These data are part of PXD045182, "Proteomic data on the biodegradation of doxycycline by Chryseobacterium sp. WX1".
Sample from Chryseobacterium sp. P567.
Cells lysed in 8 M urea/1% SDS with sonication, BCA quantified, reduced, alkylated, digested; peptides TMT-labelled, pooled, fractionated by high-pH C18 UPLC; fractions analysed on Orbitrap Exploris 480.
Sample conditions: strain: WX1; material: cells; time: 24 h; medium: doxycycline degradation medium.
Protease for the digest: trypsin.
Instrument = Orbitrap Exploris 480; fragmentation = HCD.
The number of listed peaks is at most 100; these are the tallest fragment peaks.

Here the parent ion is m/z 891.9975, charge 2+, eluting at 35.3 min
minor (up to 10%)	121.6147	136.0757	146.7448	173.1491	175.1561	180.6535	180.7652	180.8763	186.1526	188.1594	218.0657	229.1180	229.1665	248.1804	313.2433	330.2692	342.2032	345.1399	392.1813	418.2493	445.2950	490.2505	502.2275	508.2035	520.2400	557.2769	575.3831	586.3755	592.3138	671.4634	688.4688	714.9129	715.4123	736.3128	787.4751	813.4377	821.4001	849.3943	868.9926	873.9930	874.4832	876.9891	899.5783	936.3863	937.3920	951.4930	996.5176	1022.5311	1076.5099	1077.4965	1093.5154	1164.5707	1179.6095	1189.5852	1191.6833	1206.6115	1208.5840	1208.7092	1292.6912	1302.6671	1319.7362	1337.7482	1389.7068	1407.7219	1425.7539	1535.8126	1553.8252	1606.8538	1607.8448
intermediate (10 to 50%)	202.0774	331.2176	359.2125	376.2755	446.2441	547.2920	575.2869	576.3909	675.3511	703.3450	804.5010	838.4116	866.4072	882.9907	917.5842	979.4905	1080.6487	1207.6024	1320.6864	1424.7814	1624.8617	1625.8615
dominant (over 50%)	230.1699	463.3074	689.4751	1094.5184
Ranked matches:
1. [+229.1629]-ESEQYLDIISK[+229.1629] 99%
Precursor mass error: -0.7 ppm
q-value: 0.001
Annotation:
| m/z | ion |
|---|---|
| 376.2755 | y1 |
| 463.3074 | y2 |
| 576.3909 | y3 |
| 689.4751 | y4 |
| 804.5010 | y5 |
| 917.5842 | y6 |
| 1080.6487 | y7 |
| 1208.7092 | y8 |
| 1337.7482 | y9 |
| 1424.7814 | y10 |
| 359.2125 | b1 |
| 446.2441 | b2 |
| 575.2869 | b3 |
| 703.3450 | b4 |
| 866.4072 | b5 |
| 979.4905 | b6 |
| 1094.5184 | b7 |
| 1207.6024 | b8 |
| 1320.6864 | b9 |
| 1407.7219 | b10 |
| 445.2950 | y2-H2O |
| 671.4634 | y4-H2O |
| 787.4751 | y5-NH3 |
| 899.5783 | y6-H2O |
| 1191.6833 | y8-NH3 |
| 1319.7362 | y9-H2O |
| 557.2769 | b3-H2O |
| 1076.5099 | b7-H2O |
| 1077.4965 | b7-NH3 |
| 1189.5852 | b8-H2O |
| 1302.6671 | b9-H2O |
| 1389.7068 | b10-H2O |
| 331.2176 | a1 |
| 418.2493 | a2 |
| 547.2920 | a3 |
| 675.3511 | a4 |
| 838.4116 | a5 |
| 951.4930 | a6 |
| 1179.6095 | a8 |
| 1292.6912 | a9 |
| 882.9907 | p-H2O^2 |
| 229.1180 | internal LD |
| 342.2032 | internal LDI |
| 345.1399 | internal SEQ |
| 392.1813 | internal YLD |
| 508.2035 | internal SEQY |
| 520.2400 | internal QYLD |
| 136.0757 | Imm-Y |
| 230.1699 | cleaved tag |